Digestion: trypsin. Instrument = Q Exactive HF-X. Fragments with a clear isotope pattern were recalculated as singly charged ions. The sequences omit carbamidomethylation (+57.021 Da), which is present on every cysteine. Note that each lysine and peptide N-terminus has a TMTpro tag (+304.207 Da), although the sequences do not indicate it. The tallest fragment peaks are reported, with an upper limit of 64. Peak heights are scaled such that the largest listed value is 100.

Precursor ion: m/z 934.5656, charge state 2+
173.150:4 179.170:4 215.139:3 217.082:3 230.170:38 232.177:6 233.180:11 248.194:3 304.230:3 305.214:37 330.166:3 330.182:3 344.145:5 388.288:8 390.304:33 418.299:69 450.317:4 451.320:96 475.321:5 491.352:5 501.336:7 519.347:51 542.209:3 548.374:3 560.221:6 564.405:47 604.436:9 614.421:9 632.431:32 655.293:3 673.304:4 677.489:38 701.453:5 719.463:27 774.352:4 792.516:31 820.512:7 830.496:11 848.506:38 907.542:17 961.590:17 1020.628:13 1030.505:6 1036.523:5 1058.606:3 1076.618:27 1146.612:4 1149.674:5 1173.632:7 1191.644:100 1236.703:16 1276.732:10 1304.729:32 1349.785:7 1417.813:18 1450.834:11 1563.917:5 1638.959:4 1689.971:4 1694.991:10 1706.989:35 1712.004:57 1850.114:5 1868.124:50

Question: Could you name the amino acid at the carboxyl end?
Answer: Lysine (K).

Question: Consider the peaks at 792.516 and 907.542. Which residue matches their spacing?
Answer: They sit 115.026 apart, and that matches aspartate (D) (residue mass 115.027).

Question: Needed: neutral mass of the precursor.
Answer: In daltons, 1867.117, from (m/z − 1.00728) × 2.

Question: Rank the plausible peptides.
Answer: LTLSELDDIIK (prob. 0.99)

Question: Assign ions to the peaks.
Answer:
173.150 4 none
179.170 4 none
215.139 3 TL internal
217.082 3 SE internal
230.170 38 none
232.177 6 none
233.180 11 none
248.194 3 none
304.230 3 none
305.214 37 tag ion
330.166 3 LSE internal
330.182 3 none
344.145 5 LDD internal
388.288 8 none
390.304 33 a1
418.299 69 b1
450.317 4 none
451.320 96 y1
475.321 5 none
491.352 5 a2
501.336 7 b2-H2O
519.347 51 b2
542.209 3 none
548.374 3 none
560.221 6 none
564.405 47 y2
604.436 9 a3
614.421 9 b3-H2O
632.431 32 b3
655.293 3 none
673.304 4 none
677.489 38 y3
701.453 5 b4-H2O
719.463 27 b4
774.352 4 none
792.516 31 y4
820.512 7 a5
830.496 11 b5-H2O
848.506 38 b5
907.542 17 y5
961.590 17 b6
1020.628 13 y6
1030.505 6 none
1036.523 5 none
1058.606 3 b7-H2O
1076.618 27 b7
1146.612 4 none
1149.674 5 y7
1173.632 7 b8-H2O
1191.644 100 b8
1236.703 16 y8
1276.732 10 a9
1304.729 32 b9
1349.785 7 y9
1417.813 18 b10
1450.834 11 y10
1563.917 5 none
1638.959 4 none
1689.971 4 none
1694.991 10 none
1706.989 35 none
1712.004 57 none
1850.114 5 none
1868.124 50 prec

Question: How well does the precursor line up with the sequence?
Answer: theoretical_mz=934.5654; error=+0.2 ppm.

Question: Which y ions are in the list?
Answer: y1, y2, y3, y4, y5, y6, y7, y8, y9 and y10.

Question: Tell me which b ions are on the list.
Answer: b1, b2, b3, b4, b5, b6, b7, b8, b9 and b10.